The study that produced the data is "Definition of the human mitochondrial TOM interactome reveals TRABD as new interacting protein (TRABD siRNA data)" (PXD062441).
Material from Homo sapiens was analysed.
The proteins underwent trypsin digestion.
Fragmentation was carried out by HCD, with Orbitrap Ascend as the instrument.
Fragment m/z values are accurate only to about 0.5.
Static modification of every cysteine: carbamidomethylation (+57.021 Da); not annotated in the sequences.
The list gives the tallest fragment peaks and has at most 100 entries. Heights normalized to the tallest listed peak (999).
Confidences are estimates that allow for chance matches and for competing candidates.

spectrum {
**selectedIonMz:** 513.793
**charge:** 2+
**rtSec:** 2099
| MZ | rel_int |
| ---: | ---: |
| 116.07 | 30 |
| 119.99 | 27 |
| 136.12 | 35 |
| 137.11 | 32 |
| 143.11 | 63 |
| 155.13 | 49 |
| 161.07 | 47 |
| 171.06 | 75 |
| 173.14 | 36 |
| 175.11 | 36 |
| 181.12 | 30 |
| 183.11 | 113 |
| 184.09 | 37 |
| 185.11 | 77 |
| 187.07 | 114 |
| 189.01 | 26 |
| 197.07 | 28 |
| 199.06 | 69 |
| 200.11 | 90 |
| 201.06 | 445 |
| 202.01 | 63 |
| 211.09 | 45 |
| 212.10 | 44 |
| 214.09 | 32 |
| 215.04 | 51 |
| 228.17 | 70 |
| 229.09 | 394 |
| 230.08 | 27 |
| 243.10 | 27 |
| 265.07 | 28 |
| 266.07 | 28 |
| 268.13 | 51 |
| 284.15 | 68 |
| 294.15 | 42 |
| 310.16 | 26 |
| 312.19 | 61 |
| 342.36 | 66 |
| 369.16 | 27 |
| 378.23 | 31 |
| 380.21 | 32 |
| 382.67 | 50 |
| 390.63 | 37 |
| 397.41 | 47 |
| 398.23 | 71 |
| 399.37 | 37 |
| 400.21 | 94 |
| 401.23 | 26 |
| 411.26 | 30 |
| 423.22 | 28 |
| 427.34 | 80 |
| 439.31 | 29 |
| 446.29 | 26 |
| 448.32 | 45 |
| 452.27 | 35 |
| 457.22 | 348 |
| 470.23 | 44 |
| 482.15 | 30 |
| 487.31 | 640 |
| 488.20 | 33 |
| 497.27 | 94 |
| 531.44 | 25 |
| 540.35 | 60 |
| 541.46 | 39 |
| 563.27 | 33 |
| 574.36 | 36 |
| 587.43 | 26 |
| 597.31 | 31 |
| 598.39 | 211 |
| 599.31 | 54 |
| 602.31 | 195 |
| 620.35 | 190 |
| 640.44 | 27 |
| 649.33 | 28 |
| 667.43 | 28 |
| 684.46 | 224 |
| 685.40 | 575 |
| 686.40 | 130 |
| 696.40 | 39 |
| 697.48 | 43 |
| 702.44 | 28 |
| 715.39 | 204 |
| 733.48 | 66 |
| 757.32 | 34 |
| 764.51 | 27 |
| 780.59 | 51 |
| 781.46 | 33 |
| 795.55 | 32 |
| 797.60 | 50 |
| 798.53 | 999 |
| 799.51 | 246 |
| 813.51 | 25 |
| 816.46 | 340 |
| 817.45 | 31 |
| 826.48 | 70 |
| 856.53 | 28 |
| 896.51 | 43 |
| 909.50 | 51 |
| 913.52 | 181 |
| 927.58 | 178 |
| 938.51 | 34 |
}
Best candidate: VELSTVNVR[+10.0083]
Estimated confidence: 99%
Mods: a heavy SILAC label on R9
Calculated mass: 1025.5745 Da
Cleavages seen: 8 of 8
Protein: Small ribosomal subunit protein mS31 (MRPS31, Q92665)
Residues: 108-116
Order not shown by the fragments: none
Marked peaks: 185.11: y1, 284.15: y2, 398.23: y3, 497.27: y4, 598.39: y5, 685.40: y6, 798.53: y7, 400.21: y7^2+, 927.58: y8, 229.09: b2, 380.21: y3-H2O, 909.50: y8-H2O, 211.09: b2-H2O, 411.26: b4-H2O, 201.06: a2, 715.39: a7, 599.31: y5 isotope, 686.40: y6 isotope, 799.51: y7 isotope